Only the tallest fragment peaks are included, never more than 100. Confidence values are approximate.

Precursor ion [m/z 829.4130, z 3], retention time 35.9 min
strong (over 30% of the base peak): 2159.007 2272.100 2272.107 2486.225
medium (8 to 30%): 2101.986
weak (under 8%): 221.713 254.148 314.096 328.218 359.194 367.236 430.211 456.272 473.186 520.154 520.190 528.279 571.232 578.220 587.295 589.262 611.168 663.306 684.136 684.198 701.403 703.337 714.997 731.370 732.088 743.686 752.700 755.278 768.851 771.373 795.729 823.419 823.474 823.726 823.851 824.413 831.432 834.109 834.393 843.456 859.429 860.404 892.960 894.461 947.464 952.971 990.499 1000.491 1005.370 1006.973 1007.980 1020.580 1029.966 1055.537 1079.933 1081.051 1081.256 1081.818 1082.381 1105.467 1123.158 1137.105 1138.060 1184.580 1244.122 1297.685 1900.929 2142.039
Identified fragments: 731.370 -> y6 | 859.429 -> y7 | 430.211 -> y7^2+ | 1055.537 -> y9 | 528.279 -> y9^2+ | 1184.580 -> y10 | 1297.685 -> y11 | 892.960 -> y16^2+ | 1007.980 -> y18^2+ | 2101.986 -> y19 | 2159.007 -> y20 | 2272.100 -> y21 | 795.729 -> y22^3+ | 328.218 -> b3 | 587.295 -> b6 | 367.236 -> b4-18 | 947.464 -> b18-18^2+ | 823.419 -> parent-18^3+ | 823.726 -> parent-17^3+ | 2486.225 -> parent
Call: TLIGSDDTTGLDLEPVQRPSKDE, 0.99
Chemical formula: C104H172N28O42; Theoretical neutral mass: 2485.2184 Da; Error: -0.5 ppm; Matched intensity: 65%; Backbone bonds with an ion: 12 of 22; Species: Caulobacter vibrioides; Measured neutral mass: 2485.217 Da

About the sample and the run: Sample source (organism): Caulobacter vibrioides NA1000. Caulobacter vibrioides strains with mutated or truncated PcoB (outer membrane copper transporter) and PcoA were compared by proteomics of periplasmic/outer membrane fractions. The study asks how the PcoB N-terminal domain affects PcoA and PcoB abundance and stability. Recorded for this sample: strain: NA1000; medium: PYE. The enzyme used for digestion was trypsin. What were the spectra measured on? timsTOF Pro.